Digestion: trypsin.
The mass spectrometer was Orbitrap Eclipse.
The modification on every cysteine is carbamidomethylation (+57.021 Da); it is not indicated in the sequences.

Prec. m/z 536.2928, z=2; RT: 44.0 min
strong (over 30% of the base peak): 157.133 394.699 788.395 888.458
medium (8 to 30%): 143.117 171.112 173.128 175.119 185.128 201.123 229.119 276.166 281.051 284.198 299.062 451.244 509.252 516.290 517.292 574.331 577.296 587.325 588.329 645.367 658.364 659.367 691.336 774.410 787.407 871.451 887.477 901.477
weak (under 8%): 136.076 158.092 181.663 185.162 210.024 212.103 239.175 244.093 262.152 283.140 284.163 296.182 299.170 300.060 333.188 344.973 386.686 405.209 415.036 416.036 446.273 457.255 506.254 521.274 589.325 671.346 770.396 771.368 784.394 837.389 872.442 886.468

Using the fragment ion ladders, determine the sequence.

Precursor at m/z 536.2928 and 2+, hence neutral mass 1070.571 Da.

From a start of water plus a proton (19.018), the y ions read from the C-terminal end:
y1 175.119: +156.101 = R
y2 276.166: +101.047 = T
y3 405.209: +129.043 = E
y4 506.254: +101.045 = T
y5 577.296: +71.042 = A
y6 691.336: +114.040 = N
y7 788.395: +97.059 = P
y8 901.477: +113.082 = L/I
Between the last y ion and the whole peptide (MH+): 170.10 = a gap, perhaps A + V, or G + L/I

b-ion series, N-terminus onward, starting at 1.007 (a proton):
b2 171.112: +170.105 = a gap, perhaps A + V, or G + L/I
b3 284.198: +113.086 = L/I

That gives <170.105>LPNATETR; these steps do not settle the rest. Leu and Ile weigh the same, so both are written L.

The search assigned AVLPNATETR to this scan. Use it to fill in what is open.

- AV: calculated 170.106, observed 170.105
Total: 1070.572 Da calculated, 1070.571 Da from the precursor.

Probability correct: 0.99
Ion assignments:
788.395  y7
394.699  y7(2+)
143.117  a2
171.112  b2
691.336  y6
577.296  y5
175.119  y1
901.477  y8
451.244  y8(2+)
276.166  y2
284.198  b3
506.254  y4
212.103  internal PN
771.368  y7-17
405.209  y3
283.140  internal PNA
158.092  y1-17
Likely interfering peptide: ALNEAQLASR (2+), giving b2 185.128, y2 262.152, b3 299.170, y3 333.188, y4 446.273, y5 574.331, y6 645.367, y7 774.410, y8 888.458